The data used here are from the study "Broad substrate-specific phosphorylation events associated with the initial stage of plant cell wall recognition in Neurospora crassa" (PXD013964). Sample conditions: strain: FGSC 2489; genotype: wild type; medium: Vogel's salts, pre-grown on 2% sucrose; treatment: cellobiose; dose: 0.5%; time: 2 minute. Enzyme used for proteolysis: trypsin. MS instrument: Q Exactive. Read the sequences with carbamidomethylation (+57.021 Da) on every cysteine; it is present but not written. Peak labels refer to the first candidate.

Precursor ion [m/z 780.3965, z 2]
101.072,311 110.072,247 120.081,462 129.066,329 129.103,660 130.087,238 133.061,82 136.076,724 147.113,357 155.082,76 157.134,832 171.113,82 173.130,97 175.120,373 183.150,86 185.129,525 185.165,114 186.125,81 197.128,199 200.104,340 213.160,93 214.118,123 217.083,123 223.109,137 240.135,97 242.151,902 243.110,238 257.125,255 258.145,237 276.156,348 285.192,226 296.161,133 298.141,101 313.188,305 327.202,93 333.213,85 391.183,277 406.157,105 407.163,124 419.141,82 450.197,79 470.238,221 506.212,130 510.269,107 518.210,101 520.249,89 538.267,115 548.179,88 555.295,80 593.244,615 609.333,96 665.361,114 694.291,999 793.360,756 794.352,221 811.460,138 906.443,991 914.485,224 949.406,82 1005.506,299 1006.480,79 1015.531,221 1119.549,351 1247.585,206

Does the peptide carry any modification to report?
No modifications to list.

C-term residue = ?
K = lysine.

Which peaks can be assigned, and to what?
immonium Q 101.07; int GA 129.07; y1-18 129.10; y1-17 130.09; y1 147.11; a2 157.13; int LG 171.11; b2 185.13; int VI-28 185.17; int NV-28 186.13; int AQ 200.10; int VI 213.16; int NV 214.12; b3 242.15; int QN 243.11; int GAQ 257.13; y2-18 258.15; y2 276.16; a4 285.19; b4 313.19; int NVI 327.20; y3 391.18; int TSDD 419.14; y4 506.21; b6-17 538.27; b6 555.30; y5 593.24; y6 694.29; y7 793.36; y8 906.44; y9 1005.51; y10 1119.55

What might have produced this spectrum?
ALGAQNVIVTSDDEK
Assignment confidence: almost certain
Alternatives: -

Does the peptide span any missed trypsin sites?
None.

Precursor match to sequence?
The error is -3.5 ppm, given a calculated m/z of 780.3992.

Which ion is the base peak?
m/z 694.291 is labelled y6, which refers to the last 6 residues (TSDDEK), charge 1+.

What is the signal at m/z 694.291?
The m/z 694.291 peak is y6, meaning the last 6 residues (TSDDEK), charge 1+.